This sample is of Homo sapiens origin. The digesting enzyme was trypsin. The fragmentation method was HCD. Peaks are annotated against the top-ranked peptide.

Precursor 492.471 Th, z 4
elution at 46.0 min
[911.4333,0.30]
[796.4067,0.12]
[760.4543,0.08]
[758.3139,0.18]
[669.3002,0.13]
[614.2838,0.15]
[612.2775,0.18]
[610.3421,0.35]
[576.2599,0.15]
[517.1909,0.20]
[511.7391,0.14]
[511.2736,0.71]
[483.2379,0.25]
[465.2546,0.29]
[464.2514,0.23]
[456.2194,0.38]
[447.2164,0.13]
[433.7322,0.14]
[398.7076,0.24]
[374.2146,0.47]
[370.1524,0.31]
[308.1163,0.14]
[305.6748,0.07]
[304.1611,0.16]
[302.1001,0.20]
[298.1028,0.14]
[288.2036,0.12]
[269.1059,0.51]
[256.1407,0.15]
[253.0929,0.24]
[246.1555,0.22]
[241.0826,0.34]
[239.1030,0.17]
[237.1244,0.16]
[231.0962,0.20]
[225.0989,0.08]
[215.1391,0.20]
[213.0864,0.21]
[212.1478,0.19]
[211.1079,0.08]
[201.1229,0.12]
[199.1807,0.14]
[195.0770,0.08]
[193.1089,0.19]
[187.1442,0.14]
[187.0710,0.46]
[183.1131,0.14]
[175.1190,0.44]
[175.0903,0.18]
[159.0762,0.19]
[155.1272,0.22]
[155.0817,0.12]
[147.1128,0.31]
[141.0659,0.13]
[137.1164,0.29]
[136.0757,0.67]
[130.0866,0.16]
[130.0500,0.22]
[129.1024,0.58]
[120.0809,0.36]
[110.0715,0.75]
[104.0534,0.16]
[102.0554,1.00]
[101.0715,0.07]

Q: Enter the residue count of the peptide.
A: Number of residues: 17.

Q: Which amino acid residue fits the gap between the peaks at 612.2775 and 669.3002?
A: The peaks are 57.0227 apart, matching glycine (G) with residue mass 57.0215.

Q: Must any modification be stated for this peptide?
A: Yes. What should be reported: deamidation on N10.

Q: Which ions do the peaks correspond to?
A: [(101.07, "Imm-Q"), (102.06, "Imm-E"), (104.05, "Imm-M"), (110.07, "Imm-H"), (175.12, "y1"), (246.16, "y2"), (256.14, "y4(2+)"), (269.11, "b2"), (302.10, "EN[+0.9840]G internal"), (305.67, "y5(2+)"), (370.15, "b3"), (374.21, "y3"), (398.71, "y7(2+)"), (447.22, "y8-18(2+)"), (456.22, "y8(2+)"), (483.24, "b4"), (511.27, "y4"), (511.74, "y9-18(2+)"), (576.26, "y10-18(2+)"), (610.34, "y5"), (612.28, "b5"), (669.30, "b6"), (796.41, "y7"), (911.43, "y8")]

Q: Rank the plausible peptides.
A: HMTLEGEEEN[+0.9840]GEVHQAR (0.99)

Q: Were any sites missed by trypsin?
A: None were missed.